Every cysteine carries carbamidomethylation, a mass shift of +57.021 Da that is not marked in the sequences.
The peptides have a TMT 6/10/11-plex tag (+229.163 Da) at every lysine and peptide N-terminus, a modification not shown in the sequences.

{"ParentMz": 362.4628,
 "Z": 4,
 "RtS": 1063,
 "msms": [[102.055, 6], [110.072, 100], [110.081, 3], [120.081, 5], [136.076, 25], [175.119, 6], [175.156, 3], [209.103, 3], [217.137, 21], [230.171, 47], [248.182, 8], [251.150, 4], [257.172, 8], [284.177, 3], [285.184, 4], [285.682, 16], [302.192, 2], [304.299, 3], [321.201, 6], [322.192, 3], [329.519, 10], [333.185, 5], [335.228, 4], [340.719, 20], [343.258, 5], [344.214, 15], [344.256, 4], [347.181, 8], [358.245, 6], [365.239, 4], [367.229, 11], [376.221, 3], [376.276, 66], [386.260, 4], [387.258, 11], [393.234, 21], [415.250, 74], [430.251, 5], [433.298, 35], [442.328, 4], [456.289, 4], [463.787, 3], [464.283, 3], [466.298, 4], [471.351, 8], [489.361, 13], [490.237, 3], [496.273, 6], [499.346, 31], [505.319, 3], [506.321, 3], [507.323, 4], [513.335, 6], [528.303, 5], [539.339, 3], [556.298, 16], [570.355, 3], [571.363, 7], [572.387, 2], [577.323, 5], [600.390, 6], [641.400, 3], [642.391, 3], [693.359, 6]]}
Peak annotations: 376.276 = y1 | 433.298 = y2 | 570.355 = y3 | 285.682 = y3^2 | 641.400 = y4 | 321.201 = y4^2 | 393.234 = b1 | 556.298 = b2 | 693.359 = b3 | 347.181 = b3^2 | 365.239 = a1 | 528.303 = a2 | 209.103 = internal AH | 251.150 = internal HL | 110.072 = H immonium | 136.076 = Y immonium | 230.171 = cleaved tag
Peptide call: YYHLAHGK
How sure: near certain, 99%
Elemental formula: C63[13C]8H105N15[15N]2O15 | Precursor error: +2.5 ppm | Share of listed intensity explained: 49% | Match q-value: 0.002 | Protein match: Dihydrolipoyl dehydrogenase, mitochondrial (Dld, Q6P6R2) | Organism: Rattus norvegicus | Measured neutral mass: 1445.822 Da | Stretches of unproven order: none

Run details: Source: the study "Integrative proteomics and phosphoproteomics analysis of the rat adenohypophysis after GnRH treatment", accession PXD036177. The sample originates from Rattus norvegicus. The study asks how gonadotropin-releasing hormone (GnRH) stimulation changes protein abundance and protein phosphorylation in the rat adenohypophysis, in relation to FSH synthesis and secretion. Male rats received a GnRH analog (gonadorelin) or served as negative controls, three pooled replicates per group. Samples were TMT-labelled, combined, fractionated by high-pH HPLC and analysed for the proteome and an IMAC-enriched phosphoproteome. Conditions of this sample: material: adenohypophysis; multiplexed conditions: negative control and GnRH (gonadorelin) treated. The sample was digested using trypsin. The peptide ions were fragmented by HCD; the mass spectrometer was Q Exactive HF.